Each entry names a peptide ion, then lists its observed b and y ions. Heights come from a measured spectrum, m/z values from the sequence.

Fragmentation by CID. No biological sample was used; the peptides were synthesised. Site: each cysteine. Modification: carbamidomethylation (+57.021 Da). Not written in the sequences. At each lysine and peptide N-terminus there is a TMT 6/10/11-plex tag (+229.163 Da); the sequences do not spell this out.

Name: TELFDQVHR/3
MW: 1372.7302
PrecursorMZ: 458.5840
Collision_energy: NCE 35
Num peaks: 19
156.593 4 y2²⁺
175.119 16 y1
206.127 3 y3²⁺
270.156 6 y4²⁺
312.178 40 y2
327.670 18 y5²⁺
331.218 6 b1
401.204 23 y6²⁺
411.246 41 y3
522.267 12 y8²⁺
539.305 29 y4
573.345 100 b3
600.317 24 b8²⁺
654.332 42 y5
720.413 30 b4
801.400 5 y6
835.440 17 b5
963.498 9 b6
1062.567 6 b7

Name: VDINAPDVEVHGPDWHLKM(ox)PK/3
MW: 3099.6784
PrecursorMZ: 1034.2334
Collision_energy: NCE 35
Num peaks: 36
376.276 43 y1
444.266 57 b2
473.328 43 y2
557.350 29 b3
671.393 29 b4
707.426 86 y7²⁺
709.878 14 b11²⁺
738.388 29 b12²⁺
742.430 71 b5
813.466 14 y9²⁺
841.976 57 y10²⁺
844.428 100 b14²⁺
910.506 43 y11²⁺
937.468 29 b15²⁺
954.509 100 b7
960.040 43 y12²⁺
977.622 29 y4
1005.997 86 b16²⁺
1024.561 29 y13²⁺
1062.539 29 b17²⁺
1074.095 71 y14²⁺
1090.706 14 y5
1180.135 57 y16²⁺
1182.620 57 b9
1215.654 14 y17²⁺
1227.765 14 y6
1241.168 43 b18²⁺
1272.675 29 y18²⁺
1281.689 43 b10
1314.686 43 b19²⁺
1329.217 43 y19²⁺
1386.731 29 y20²⁺
1413.844 43 y7
1418.748 57 b11
1475.769 14 b12
1687.849 29 b14

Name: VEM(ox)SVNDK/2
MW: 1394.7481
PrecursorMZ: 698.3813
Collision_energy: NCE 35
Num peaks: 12
329.239 14 b1
376.276 100 y1
458.281 29 b2
491.303 5 y2
605.317 19 b3
692.349 3 b4
704.414 3 y4
791.417 13 b5
905.460 5 b6
938.481 8 y6
1020.487 68 b7
1067.524 13 y7

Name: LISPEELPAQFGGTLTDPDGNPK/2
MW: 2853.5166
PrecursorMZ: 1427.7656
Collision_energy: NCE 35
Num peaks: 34
456.338 4 b2
473.328 20 y2
543.370 7 b3
587.371 1 y3
644.393 49 y4
759.420 5 y5
769.466 6 b5
838.428 16 y14²⁺
856.473 100 y6
898.508 23 b6
922.473 1 y16²⁺
971.500 4 y7
1011.592 40 b7
1072.547 4 y8
1108.645 2 b8
1156.584 2 y20²⁺
1179.682 6 b9
1185.631 2 y9
1200.100 2 y21²⁺
1256.642 1 y22²⁺
1286.679 2 y10
1307.741 13 b10
1343.700 2 y11
1400.722 10 y12
1454.809 8 b11
1511.831 4 b12
1547.790 6 y13
1568.852 2 b13
1669.900 4 b14
1782.984 5 b15
1843.939 22 y16
1884.032 5 b16
1957.023 4 y17
1999.059 95 b17

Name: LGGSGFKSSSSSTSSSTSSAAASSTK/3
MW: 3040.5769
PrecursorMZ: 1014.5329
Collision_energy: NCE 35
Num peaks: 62
326.197 3 y4²⁺
343.254 5 b1
376.276 18 y1
400.276 3 b2
457.297 3 b3
477.323 19 y2
519.785 3 y9²⁺
544.329 3 b4
553.342 10 b7²⁺
564.355 23 y3
570.309 8 y10²⁺
596.858 8 b8²⁺
601.351 4 b5
613.825 1 y11²⁺
640.374 10 b9²⁺
651.387 60 y4
657.341 1 y12²⁺
683.890 3 b10²⁺
722.425 52 y5
727.406 12 b11²⁺
748.419 5 b6
751.381 1 y14²⁺
770.922 25 b12²⁺
793.462 58 y6
794.897 19 y15²⁺
821.446 25 b13²⁺
864.499 53 y7
908.478 51 b15²⁺
951.531 53 y8
968.961 4 y19²⁺
1002.518 44 b17²⁺
1038.563 36 y9
1046.034 29 b18²⁺
1089.550 34 b19²⁺
1105.677 7 b7
1125.068 40 b20²⁺
1139.611 21 y10
1147.590 10 y20²⁺
1160.587 100 b21²⁺
1192.709 3 b8
1196.106 71 b22²⁺
1221.124 3 y21²⁺
1226.643 23 y11
1239.622 30 b23²⁺
1279.741 3 b9
1283.138 8 b24²⁺
1293.151 7 y23²⁺
1313.675 12 y12
1321.661 8 y24²⁺
1333.661 22 b25²⁺
1350.172 40 y25²⁺
1366.773 3 b10
1400.707 15 y13
1453.805 4 b11
1501.754 10 y14
1540.837 3 b12
1588.786 5 y15
1641.885 3 b13
1675.818 4 y16
1728.917 4 b14
1815.949 3 b15
1849.882 3 y18

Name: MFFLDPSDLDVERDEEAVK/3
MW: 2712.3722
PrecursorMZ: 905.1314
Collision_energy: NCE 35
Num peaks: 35
361.211 4 b1
376.276 9 y1
475.344 3 y2
508.279 6 b2
538.301 11 y7²⁺
546.381 9 y3
602.822 2 y8²⁺
652.356 30 y9²⁺
655.348 8 b3
675.424 7 y4
709.870 1 y10²⁺
766.412 32 y11²⁺
768.432 9 b4
804.466 8 y5
823.925 3 y12²⁺
867.441 2 y13²⁺
883.459 100 b5
915.968 54 y14²⁺
919.493 5 y6
955.464 4 b14²⁺
973.481 5 y15²⁺
1019.985 6 b15²⁺
1030.023 5 y16²⁺
1075.594 1 y7
1084.506 7 b16²⁺
1103.557 7 y17²⁺
1120.025 3 b17²⁺
1169.559 5 b18²⁺
1177.092 11 y18²⁺
1182.570 12 b8
1295.654 1 b9
1303.706 2 y9
1410.681 7 b10
1509.750 1 b11
1638.792 2 b12

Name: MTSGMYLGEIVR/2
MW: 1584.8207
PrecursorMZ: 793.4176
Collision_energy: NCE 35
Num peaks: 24
274.187 3 y2
343.713 1 y6²⁺
361.211 39 b1
387.271 30 y3
462.258 20 b2
516.314 4 y4
519.276 1 y9²⁺
549.290 15 b3
562.792 2 y10²⁺
573.336 21 y5
606.312 21 b4
686.420 18 y6
737.352 56 b5
849.483 27 y7
900.416 84 b6
980.523 14 y8
1013.500 45 b7
1037.545 38 y9
1070.521 21 b8
1124.577 52 y10
1199.564 83 b9
1225.625 100 y11
1312.648 32 b10
1411.716 25 b11